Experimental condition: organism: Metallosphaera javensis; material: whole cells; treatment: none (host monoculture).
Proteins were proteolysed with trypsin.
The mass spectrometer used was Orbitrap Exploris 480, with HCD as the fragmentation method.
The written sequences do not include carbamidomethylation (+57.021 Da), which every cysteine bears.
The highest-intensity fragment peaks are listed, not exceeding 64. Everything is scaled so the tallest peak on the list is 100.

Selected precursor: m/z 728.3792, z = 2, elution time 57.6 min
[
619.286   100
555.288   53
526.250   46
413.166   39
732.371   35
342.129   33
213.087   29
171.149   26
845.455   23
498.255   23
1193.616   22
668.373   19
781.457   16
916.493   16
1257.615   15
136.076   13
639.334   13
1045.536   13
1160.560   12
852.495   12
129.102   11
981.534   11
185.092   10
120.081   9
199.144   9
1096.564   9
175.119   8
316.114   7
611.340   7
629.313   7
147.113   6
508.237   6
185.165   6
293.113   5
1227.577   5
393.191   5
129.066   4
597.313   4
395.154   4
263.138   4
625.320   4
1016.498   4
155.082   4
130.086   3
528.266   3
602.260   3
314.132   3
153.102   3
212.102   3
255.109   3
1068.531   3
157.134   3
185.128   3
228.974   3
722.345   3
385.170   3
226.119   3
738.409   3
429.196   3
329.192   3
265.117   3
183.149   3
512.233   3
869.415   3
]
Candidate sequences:
#1 VVPDEALIPEAM[Oxidation]R - 99%
PTMs: oxidation on M12
Calculated mass: 1454.7439 Da
Error: -0.0 ppm
Residues whose order the peaks leave open: P9-E10, A11-M12
Fragment assignments: 175.119 (y1), 393.191 (y3), 619.286 (y5), 732.371 (y6), 845.455 (y7), 916.493 (y8), 1045.536 (y9), 1160.560 (y10), 1257.615 (y11), 629.313 (y11++), 199.144 (b2), 329.192 (y3-CH4SO), 555.288 (y5-CH4SO), 602.260 (y5-NH3), 668.373 (y6-CH4SO), 781.457 (y7-CH4SO), 852.495 (y8-CH4SO), 981.534 (y9-CH4SO), 1096.564 (y10-CH4SO), 1193.616 (y11-CH4SO), 597.313 (y11-CH4SO++), 171.149 (a2), 316.114 (int. DEA), 342.129 (int. PDE), 413.166 (int. PDEA), 429.196 (int. DEAL), 526.250 (int. PDEAL), 639.334 (int. PDEALI)